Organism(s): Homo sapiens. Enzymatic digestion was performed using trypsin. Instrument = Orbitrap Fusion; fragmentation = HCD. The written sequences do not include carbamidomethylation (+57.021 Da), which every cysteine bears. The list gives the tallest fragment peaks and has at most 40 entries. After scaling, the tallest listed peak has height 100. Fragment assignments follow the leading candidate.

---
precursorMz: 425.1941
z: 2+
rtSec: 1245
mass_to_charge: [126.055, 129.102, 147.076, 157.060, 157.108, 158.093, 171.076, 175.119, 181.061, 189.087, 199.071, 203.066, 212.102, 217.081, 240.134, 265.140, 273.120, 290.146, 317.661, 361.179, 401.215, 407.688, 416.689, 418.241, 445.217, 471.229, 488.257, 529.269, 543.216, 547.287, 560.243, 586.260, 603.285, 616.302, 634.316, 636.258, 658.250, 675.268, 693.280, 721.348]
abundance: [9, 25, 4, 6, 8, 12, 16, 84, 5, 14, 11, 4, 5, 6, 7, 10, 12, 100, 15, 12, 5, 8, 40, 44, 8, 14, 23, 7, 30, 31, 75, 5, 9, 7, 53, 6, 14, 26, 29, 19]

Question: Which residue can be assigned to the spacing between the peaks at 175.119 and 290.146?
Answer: The residue mass of aspartate (D) is 115.027, which matches the gap of 115.027.

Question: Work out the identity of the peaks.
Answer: 175.119 y1+ +R, 290.146 y2+ +D, 636.258 y6+, 693.280 y7+ +G, 445.217 b5+, 560.243 b6+ +D, 675.268 b7+ +D, 157.108 y1-H2O+, 158.093 y1-NH3+, 273.120 y2-NH3+, 543.216 b6-NH3+, 203.066 internal SD

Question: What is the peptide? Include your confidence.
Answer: RGGSSDDR
Posterior probability: 99%
Probably mixed in: ESSEKDR, charge 2, m/z 425.70; its peaks: 217.081 b2+, 418.241 y3+, 547.287 y4+, 634.316 y5+, 721.348 y6+